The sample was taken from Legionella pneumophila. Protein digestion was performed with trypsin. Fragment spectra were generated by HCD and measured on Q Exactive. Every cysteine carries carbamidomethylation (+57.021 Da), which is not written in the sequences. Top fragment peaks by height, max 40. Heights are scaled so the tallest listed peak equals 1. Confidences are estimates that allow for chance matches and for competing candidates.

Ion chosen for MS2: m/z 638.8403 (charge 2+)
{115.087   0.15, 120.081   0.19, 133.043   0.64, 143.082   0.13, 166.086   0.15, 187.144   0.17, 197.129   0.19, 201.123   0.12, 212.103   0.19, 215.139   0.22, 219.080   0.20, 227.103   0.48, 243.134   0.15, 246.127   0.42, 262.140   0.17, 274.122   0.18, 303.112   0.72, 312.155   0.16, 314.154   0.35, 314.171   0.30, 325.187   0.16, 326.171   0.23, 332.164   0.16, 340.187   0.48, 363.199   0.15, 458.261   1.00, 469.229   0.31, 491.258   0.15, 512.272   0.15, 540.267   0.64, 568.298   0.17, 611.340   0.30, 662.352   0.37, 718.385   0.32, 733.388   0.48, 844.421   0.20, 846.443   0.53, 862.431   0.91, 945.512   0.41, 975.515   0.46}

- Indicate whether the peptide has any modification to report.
  None.

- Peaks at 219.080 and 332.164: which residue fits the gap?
  The interval measures 113.084 and matches leucine or isoleucine (L/I), residue mass 113.084.

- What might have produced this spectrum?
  {"MSIVQNLQSTR": 0.99}

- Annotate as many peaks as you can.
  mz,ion
363.199,y3
491.258,y4
718.385,y6
846.443,y7
945.512,y8
219.080,b2
332.164,b3
314.154,b3-H2O